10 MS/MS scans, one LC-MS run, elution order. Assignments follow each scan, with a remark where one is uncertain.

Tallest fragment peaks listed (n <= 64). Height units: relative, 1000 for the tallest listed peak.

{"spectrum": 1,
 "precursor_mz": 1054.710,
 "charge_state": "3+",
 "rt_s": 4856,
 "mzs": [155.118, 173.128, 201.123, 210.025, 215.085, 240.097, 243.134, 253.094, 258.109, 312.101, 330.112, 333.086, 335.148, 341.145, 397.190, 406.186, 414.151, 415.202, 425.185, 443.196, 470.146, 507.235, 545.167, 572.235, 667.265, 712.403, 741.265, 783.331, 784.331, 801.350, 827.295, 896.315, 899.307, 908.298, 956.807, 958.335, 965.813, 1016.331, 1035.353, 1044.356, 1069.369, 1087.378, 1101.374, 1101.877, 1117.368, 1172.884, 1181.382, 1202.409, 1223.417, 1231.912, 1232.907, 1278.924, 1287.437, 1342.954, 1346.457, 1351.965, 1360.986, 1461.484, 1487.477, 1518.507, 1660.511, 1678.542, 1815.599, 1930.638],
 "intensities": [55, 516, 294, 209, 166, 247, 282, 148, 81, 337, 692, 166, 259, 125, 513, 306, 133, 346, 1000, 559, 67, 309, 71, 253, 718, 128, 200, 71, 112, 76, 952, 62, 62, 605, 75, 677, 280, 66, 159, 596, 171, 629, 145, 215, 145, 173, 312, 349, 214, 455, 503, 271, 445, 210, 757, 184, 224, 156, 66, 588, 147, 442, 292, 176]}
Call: unidentified

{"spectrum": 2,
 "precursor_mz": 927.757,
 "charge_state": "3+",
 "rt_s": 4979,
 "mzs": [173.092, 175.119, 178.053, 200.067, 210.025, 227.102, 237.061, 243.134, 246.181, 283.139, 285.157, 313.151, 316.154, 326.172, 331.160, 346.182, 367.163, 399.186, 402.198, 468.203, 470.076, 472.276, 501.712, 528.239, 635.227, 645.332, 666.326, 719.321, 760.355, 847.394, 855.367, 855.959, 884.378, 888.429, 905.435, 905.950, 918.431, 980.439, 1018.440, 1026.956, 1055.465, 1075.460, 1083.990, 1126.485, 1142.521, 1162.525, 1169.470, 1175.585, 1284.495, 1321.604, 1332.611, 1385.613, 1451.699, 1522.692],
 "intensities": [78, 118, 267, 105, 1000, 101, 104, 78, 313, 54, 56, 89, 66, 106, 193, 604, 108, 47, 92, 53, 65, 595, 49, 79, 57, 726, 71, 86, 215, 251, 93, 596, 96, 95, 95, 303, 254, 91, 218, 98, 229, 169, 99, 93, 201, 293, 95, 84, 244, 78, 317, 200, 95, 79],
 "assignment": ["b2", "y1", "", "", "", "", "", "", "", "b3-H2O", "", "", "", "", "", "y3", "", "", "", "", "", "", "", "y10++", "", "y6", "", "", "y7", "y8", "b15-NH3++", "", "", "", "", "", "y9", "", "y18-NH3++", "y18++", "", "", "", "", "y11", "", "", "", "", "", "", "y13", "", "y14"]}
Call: ATQSDLIENTWHGWSHASN[Deamidated]AIDGNR (near certain)
Molecular formula: C118H173N37O42 | Theoretical neutral mass: 2780.2539 Da | Backbone bonds with an ion: 12 of 24 | Protein match: Uncharacterized protein isoform X1 (LOC106581121, A0A1S3NSH8) | Taxon: Salmo salar

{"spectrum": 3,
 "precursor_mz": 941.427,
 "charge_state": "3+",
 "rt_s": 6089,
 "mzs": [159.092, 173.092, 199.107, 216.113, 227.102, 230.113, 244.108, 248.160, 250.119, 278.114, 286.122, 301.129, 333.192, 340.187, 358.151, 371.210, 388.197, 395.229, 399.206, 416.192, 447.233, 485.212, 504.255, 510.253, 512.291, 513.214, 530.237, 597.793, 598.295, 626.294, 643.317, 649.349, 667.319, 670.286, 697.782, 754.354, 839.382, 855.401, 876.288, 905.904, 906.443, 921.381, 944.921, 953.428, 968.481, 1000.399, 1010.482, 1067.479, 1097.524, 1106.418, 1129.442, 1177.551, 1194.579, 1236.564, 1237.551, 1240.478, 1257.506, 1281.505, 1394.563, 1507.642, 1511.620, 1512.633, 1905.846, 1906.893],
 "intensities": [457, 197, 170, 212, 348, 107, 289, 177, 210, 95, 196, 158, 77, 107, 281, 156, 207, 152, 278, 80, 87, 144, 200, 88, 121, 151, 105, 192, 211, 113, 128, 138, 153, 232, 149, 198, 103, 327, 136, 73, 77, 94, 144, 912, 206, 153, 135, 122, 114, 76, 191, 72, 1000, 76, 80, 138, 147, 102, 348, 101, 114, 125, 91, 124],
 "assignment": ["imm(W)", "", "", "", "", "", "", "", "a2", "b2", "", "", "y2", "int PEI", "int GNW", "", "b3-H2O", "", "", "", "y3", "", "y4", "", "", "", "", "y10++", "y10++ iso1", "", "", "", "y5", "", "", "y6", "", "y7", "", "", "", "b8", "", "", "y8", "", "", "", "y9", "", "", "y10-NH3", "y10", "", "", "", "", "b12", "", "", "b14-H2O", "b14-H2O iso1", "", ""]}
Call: NYKPDN[Deamidated]GMTSGDFTVPEITSYGNWK (very likely)
Molecular formula: C125H180N30O43S | Theoretical neutral mass: 2821.2541 Da | Backbone bonds with an ion: 12 of 24 | Protein match: Complement C3 isoform X1 (LOC106564830, A0A1S3L7F1) | Taxon: Salmo salar

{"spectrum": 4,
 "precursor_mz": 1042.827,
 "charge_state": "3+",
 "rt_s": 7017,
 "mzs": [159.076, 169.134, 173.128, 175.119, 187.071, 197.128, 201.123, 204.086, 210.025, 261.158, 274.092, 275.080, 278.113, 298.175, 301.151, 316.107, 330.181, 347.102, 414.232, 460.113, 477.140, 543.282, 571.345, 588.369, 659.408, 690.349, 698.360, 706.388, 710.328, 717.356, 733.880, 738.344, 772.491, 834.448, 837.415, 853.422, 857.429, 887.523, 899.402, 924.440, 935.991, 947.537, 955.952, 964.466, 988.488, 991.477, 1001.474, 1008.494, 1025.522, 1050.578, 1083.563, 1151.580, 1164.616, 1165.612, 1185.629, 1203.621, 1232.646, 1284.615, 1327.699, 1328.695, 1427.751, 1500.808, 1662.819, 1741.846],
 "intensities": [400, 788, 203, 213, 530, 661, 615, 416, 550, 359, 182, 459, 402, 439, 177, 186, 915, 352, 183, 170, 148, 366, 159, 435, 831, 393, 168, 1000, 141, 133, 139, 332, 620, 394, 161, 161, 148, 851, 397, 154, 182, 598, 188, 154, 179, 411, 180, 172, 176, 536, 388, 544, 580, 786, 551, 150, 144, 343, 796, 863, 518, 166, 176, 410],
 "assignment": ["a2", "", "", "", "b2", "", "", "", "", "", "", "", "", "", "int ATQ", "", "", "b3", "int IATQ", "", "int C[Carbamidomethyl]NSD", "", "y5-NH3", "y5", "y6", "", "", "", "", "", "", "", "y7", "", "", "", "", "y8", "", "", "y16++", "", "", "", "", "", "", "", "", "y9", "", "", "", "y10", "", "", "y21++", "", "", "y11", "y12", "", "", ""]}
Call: GEC[Carbamidomethyl]NSDSVLFFKGEEVYN[Deamidated]YDIATQLVK (likely); or GEC[Carbamidomethyl]NSDSVLFFKGEEVYNYDIATQLVK isolated at M+1 (long shot)
Deamidation and a 13C precursor both add about 1 Da.

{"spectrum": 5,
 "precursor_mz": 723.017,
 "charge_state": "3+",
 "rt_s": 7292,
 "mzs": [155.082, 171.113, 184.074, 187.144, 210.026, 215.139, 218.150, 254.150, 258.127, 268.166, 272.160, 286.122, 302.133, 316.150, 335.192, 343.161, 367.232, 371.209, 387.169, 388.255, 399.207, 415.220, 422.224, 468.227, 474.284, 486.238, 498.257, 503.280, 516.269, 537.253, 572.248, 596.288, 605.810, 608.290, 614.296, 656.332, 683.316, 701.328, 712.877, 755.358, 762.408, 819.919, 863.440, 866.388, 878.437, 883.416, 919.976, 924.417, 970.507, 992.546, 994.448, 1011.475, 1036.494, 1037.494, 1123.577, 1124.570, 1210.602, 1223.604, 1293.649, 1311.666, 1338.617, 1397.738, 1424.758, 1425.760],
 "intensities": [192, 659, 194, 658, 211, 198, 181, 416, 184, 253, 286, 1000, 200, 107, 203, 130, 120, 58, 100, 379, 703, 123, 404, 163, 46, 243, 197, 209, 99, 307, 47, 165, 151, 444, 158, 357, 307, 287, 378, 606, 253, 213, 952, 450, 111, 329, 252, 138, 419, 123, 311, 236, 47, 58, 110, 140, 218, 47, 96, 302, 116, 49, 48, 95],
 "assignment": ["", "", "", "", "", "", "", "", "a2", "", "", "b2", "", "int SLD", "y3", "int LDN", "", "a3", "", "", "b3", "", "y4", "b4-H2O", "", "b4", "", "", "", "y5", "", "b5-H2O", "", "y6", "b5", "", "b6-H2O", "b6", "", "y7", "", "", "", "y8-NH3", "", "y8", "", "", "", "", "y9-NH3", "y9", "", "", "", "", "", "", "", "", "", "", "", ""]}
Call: [Delta:H(2)C(2)]-MQLSQSLDNLQQFADSTSK (very likely)
Theoretical neutral mass: 2166.0263 Da | Backbone bonds with an ion: 12 of 18

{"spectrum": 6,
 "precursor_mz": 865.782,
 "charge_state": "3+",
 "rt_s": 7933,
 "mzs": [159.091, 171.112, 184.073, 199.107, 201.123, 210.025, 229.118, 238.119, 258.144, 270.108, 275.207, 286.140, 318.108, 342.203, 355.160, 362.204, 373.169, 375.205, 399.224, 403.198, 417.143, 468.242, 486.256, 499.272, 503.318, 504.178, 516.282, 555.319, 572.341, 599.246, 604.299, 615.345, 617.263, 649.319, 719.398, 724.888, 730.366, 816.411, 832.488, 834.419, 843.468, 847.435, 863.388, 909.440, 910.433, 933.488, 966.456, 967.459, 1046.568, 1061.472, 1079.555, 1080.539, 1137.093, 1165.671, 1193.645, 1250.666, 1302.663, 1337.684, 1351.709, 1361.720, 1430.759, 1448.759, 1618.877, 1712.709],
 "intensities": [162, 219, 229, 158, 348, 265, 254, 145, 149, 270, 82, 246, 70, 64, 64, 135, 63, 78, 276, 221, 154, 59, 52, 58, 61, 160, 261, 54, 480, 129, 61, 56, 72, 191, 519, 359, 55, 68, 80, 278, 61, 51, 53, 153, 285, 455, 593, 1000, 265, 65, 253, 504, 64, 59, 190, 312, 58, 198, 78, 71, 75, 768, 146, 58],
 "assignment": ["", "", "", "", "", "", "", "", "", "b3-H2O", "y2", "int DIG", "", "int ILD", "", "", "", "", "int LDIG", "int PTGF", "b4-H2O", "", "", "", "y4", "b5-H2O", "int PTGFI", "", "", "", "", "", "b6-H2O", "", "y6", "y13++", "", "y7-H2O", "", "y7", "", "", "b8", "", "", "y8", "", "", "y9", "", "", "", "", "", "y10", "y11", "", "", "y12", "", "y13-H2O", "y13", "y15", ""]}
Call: DATM[Oxidation]SILDIGLPTGFIVDTDDLKK isolated at M+1 (near certain)
Molecular formula: C114H188N26O40S | Theoretical neutral mass: 2593.3197 Da | Backbone bonds with an ion: 12 of 23 | Protein match: Complement C3 (LOC106605128, A0ABM3ETF7) | Taxon: Salmo salar

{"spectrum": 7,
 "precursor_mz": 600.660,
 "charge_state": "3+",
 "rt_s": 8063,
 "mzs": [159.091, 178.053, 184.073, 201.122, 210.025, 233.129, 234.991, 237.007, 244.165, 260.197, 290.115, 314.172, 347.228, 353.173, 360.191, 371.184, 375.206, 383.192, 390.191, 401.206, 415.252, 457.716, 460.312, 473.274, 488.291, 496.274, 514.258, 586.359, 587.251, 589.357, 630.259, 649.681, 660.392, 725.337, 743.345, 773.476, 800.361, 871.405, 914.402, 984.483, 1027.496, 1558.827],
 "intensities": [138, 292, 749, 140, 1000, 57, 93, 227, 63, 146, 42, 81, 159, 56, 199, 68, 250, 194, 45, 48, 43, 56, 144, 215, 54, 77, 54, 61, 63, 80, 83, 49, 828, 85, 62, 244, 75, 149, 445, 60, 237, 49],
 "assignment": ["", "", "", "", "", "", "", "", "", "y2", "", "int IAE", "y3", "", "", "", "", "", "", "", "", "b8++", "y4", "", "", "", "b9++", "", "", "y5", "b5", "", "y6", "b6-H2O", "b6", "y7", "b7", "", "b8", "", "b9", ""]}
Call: [Carbamyl]-SQFHSLGNLIAELSLK (likely)

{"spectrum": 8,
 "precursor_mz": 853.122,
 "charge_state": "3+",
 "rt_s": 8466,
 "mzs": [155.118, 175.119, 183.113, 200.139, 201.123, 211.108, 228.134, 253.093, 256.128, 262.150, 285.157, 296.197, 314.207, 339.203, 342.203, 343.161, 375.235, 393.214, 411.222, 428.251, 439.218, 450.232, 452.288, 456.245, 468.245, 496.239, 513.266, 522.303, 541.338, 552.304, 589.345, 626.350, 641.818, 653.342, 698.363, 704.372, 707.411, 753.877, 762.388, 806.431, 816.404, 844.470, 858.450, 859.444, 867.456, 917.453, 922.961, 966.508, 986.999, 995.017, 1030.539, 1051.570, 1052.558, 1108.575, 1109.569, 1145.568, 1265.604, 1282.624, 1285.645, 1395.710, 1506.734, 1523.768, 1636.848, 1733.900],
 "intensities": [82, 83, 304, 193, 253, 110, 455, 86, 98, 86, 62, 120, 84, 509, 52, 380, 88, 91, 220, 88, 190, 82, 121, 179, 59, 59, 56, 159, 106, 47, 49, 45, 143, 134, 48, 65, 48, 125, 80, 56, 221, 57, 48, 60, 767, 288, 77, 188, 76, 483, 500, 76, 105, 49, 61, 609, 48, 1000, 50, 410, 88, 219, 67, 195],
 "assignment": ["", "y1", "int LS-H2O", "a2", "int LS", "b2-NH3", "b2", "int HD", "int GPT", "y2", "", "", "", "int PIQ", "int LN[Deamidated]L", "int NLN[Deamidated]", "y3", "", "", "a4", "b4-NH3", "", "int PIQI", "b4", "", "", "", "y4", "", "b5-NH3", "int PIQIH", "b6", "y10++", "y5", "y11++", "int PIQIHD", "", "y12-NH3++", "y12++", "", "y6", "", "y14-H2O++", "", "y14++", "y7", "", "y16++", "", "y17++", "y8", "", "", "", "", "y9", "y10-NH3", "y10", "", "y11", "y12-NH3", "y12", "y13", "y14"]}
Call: INLN[Deamidated]LGPTPIQIHDLTYMFLSR (long shot); or IN[Deamidated]LNLGPTPIQIHDLTYMFLSR (long shot)
These differ only in where the modification sits.

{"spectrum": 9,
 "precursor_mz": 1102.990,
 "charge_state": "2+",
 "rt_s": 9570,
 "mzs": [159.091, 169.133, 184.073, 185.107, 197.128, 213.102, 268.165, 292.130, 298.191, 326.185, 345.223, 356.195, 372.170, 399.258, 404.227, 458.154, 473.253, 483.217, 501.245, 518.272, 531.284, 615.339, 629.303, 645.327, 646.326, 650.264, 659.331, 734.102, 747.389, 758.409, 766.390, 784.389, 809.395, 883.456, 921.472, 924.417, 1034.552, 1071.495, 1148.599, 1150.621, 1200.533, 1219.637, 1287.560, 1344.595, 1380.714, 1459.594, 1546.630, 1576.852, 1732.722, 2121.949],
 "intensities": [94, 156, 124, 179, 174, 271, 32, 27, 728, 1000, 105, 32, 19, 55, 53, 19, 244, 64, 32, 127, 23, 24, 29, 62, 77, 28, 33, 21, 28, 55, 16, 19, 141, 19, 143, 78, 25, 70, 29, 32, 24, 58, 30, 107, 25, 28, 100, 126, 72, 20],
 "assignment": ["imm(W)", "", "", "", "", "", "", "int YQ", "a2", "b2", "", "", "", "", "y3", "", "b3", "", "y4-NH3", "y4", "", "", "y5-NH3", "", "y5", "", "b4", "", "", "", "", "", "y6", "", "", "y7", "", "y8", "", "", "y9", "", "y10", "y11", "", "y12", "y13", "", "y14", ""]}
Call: [Delta:H(2)C(2)]-LWFWSDGSEFDYQNWAK (very likely)
Theoretical neutral mass: 2203.9640 Da | Backbone bonds with an ion: 13 of 16

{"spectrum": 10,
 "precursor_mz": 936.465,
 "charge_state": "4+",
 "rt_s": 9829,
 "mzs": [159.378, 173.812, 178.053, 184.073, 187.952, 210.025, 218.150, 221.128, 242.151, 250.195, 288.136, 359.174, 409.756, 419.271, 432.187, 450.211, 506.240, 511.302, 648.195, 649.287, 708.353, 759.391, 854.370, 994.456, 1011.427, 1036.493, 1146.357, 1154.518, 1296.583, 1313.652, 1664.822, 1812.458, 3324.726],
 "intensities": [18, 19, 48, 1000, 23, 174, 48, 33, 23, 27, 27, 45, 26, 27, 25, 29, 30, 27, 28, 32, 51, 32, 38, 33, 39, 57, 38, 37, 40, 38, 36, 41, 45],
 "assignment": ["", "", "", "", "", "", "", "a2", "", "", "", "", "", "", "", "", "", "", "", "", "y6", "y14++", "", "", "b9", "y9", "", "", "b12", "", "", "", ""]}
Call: TFDNSAFEVDAVVFAMGLVPNPSALLVNDMLAM[Oxidation]AR isolated at M+1 (long shot); or TFDNSAFEVDAVVFAMGLVPNPSALLVNDM[Oxidation]LAMAR isolated at M+1 (long shot)
These differ only in where the modification sits.

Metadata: The sample is from Salmo salar. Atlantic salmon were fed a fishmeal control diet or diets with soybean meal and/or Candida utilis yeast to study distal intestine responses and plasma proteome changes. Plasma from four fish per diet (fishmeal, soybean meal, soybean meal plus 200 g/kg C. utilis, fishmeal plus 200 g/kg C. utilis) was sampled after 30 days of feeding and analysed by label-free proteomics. Protein cleavage by trypsin. MS/MS acquired on Q Exactive.